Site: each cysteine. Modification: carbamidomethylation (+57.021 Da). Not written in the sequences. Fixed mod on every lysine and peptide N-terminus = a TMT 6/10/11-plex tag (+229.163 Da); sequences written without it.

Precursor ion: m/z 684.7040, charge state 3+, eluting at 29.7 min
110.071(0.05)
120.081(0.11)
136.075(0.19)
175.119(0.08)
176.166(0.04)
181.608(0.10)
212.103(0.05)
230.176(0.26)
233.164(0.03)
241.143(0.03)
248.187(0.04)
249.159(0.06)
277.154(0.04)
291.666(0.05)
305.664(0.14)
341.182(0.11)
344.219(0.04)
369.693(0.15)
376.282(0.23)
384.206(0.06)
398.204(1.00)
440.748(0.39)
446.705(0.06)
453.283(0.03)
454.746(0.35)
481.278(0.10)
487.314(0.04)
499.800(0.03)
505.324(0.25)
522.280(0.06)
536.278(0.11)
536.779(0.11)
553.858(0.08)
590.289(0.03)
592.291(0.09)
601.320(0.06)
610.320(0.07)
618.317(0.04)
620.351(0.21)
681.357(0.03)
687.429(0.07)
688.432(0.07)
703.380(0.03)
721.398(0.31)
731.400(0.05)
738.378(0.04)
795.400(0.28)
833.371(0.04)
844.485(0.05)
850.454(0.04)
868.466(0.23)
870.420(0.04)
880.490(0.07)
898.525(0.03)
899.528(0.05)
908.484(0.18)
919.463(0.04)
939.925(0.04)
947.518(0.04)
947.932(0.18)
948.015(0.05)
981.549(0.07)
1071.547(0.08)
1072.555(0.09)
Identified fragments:
* 376.28 = y1
* 505.32 = y2
* 620.35 = y3
* 721.40 = y4
* 868.47 = y5
* 981.55 = y6
* 344.22 = b1
* 481.28 = b2
* 241.14 = b2²⁺
* 610.32 = b3
* 305.66 = b3²⁺
* 681.36 = b4
* 341.18 = b4²⁺
* 738.38 = b5
* 369.69 = b5²⁺
* 795.40 = b6
* 398.20 = b6²⁺
* 908.48 = b7
* 454.75 = b7²⁺
* 1071.55 = b8
* 536.28 = b8²⁺
* 487.31 = y2-H2O
* 703.38 = y4-H2O
* 850.45 = y5-H2O
* 453.28 = a2
* 880.49 = a7
* 249.16 = int IY-CO
* 277.15 = int IY
* 110.07 = imm H
* 120.08 = imm F
* 136.08 = imm Y
* 536.78 = b8²⁺ 13C
* 1072.56 = b8 13C
Potential peptides:
* NHEAGGIYLFTDEK | 99%
Modified residues: only the fixed ones
Calculated monoisotopic mass: 2051.0730 Da
Error: +8.4 ppm
Matched intensity: 68%
Cleavages seen: 13 of 13
Protein: Putative monooxygenase YdhR (ydhR, P0ACX3)
Protein positions: 47-60
Taxon: Escherichia coli
Measured neutral mass: 2051.090 Da

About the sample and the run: Sample source (organism): Escherichia coli. The proteins underwent trypsin digestion. The instrument was Orbitrap Fusion, and the fragmentation method was HCD.